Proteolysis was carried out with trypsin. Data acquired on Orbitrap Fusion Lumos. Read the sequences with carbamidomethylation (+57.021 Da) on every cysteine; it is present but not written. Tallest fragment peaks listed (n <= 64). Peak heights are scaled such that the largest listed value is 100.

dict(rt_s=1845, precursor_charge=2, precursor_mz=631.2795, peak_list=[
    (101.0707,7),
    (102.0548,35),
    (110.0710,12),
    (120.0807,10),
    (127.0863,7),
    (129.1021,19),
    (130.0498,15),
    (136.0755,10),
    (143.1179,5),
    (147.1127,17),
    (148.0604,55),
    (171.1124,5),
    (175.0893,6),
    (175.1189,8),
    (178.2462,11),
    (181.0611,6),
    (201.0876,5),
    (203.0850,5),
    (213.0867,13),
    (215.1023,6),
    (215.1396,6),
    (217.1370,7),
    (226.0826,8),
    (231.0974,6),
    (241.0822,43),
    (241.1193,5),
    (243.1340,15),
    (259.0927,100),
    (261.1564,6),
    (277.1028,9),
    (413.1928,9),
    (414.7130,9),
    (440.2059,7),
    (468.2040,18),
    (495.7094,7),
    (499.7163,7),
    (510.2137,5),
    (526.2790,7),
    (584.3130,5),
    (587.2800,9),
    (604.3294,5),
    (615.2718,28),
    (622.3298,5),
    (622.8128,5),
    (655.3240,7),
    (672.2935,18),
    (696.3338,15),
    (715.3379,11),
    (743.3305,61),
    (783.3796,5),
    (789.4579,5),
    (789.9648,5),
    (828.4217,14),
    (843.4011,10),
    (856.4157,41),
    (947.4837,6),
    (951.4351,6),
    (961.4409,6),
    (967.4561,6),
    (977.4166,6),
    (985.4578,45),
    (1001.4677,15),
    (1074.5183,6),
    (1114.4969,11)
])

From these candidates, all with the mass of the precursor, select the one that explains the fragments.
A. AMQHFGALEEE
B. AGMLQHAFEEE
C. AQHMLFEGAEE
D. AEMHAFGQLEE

(A)
Match counts for b and y ions: 10 for A, 5 for B, 5 for C and 5 for D.

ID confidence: near certain, 99%
Fragment ions: 259.0927 y2-H2O; 743.3305 b7; 148.0604 y1; 985.4578 b9; 856.4157 b8; 102.0548 imm(E); 615.2718 b5; 468.2040 b4; 672.2935 b6; 130.0498 y1-H2O; 243.1340 int LE; 828.4217 a8; 110.0710 imm(H); 1114.4969 b10; 715.3379 a7; 120.0807 imm(F); 277.1028 y2; 587.2800 a5; 413.1928 int QHF; 440.2059 a4; 101.0707 imm(Q); 967.4561 b9-H2O; 175.0893 a2; 215.1396 int LE-CO; 203.0850 b2